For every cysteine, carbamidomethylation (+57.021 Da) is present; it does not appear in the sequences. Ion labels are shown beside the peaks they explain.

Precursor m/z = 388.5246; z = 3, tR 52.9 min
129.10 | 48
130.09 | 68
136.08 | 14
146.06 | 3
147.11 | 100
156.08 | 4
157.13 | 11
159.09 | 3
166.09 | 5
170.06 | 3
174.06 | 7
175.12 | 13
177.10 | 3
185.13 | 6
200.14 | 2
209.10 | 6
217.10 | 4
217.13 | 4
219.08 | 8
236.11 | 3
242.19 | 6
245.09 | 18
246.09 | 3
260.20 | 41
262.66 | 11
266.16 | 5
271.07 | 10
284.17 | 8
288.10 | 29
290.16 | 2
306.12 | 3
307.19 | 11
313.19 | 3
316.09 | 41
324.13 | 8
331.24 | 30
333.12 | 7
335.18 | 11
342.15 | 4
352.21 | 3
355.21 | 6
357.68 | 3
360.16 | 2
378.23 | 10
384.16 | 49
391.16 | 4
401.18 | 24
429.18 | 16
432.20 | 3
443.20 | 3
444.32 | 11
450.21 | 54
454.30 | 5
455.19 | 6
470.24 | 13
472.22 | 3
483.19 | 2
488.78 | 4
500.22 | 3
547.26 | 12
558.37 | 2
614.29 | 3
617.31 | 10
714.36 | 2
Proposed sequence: unknown

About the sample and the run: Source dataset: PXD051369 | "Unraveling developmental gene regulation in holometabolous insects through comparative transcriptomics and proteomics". This sample is of Bombyx mori origin. Recorded for this sample: material: whole animal; time: pupa, day 3 post-pupation; stage: pupa. Peptides were produced with trypsin as the protease. Mass spectrometer: Orbitrap Exploris 480. Fragmentation method: HCD.